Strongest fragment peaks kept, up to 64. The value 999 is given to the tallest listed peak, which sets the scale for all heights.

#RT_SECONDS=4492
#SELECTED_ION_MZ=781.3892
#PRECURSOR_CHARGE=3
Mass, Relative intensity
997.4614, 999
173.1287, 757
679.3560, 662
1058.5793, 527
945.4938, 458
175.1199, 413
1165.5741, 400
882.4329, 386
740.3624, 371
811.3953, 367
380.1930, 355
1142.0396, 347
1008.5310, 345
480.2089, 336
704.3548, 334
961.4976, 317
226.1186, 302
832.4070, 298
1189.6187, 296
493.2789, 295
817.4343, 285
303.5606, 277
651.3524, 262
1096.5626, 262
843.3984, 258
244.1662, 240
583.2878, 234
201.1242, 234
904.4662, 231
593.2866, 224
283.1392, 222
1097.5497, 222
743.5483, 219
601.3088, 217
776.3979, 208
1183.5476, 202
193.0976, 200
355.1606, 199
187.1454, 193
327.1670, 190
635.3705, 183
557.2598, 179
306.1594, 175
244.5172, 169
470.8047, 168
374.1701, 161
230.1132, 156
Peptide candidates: {"IEHLWPQGPSTVDAAFLW[Dioxidation]DK": "90%"}
Mods: dioxidation on W18
Theoretical neutral mass: 2341.1379 Da
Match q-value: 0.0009
Source protein: Hemopexin (HPX, Q3SZV7)
Observed mass: 2341.146 Da
Residues whose order the peaks leave open: I1-H3, P9-V12, W18-K20
Fragment matches:
* 480.2089 = y(3)
* 593.2866 = y(4)
* 740.3624 = y(5)
* 811.3953 = y(6)
* 882.4329 = y(7)
* 997.4614 = y(8)
* 832.4070 = y(15)++
* 380.1930 = b(3)
* 493.2789 = b(4)
* 679.3560 = b(5)
* 776.3979 = b(6)
* 904.4662 = b(7)
* 961.4976 = b(8)
* 283.1392 = PQG internal

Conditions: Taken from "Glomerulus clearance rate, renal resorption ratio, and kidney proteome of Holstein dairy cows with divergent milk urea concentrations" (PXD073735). The sample comes from Bos taurus. The protein sample was treated with trypsin for digestion. The mass spectrometer was Q Exactive HF.